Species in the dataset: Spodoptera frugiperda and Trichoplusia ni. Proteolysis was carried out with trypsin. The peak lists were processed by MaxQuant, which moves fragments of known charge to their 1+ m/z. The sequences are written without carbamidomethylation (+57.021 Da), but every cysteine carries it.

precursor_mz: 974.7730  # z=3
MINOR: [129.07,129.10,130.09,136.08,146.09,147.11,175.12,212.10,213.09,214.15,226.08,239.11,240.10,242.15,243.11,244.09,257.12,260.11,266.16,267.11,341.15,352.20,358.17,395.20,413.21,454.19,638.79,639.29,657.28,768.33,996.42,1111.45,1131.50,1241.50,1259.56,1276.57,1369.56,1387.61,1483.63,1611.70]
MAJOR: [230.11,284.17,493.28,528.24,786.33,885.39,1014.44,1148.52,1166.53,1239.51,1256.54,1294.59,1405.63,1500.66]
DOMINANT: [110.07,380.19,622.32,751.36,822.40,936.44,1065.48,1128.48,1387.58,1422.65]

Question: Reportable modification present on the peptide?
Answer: Yes - acetylation on the N-terminus.

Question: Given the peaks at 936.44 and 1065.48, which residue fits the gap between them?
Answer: Observed difference: 129.04. Matching residue: glutamate (E). Residue mass: 129.04.

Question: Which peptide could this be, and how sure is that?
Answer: [Acetyl]-SLHLEEANETQQLMQNEVEEDEHK
Probability: 99%

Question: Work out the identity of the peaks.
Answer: y1 = 147.11; y2 = 284.17; y3 = 413.21; y4 = 528.24; y5 = 657.28; y6 = 786.33; y7 = 885.39; y8 = 1014.44; y9 = 1128.48; y10 = 1256.54; y11 = 1387.58; y12 = 1500.66; b3 = 380.19; b4 = 493.28; b5 = 622.32; b6 = 751.36; b7 = 822.40; b8 = 936.44; b9 = 1065.48; b10 = 1166.53; b11 = 1294.59; b12 = 1422.65; y1-H2O = 129.10; y1-NH3 = 130.09; y2-H2O = 266.16; y3-H2O = 395.20; y8-H2O = 996.42; y9-NH3 = 1111.45; y10-NH3 = 1239.51; y11-H2O = 1369.56; y12-NH3 = 1483.63; y13-NH3 = 1611.70; b10-H2O = 1148.52; b11-H2O = 1276.57; b11-H2O++ = 638.79; b12-NH3 = 1405.63; a3 = 352.20; internal-TQ-H2O = 212.10; internal-QL-CO = 214.15; internal-NE-H2O = 226.08; internal-TQ = 230.11; internal-EH-CO = 239.11; internal-QL = 242.15; internal-QN = 243.11; internal-NE = 244.09; internal-QQ = 257.12; internal-MQ = 260.11; internal-EH = 267.11; internal-TQQ = 358.17; imm H = 110.07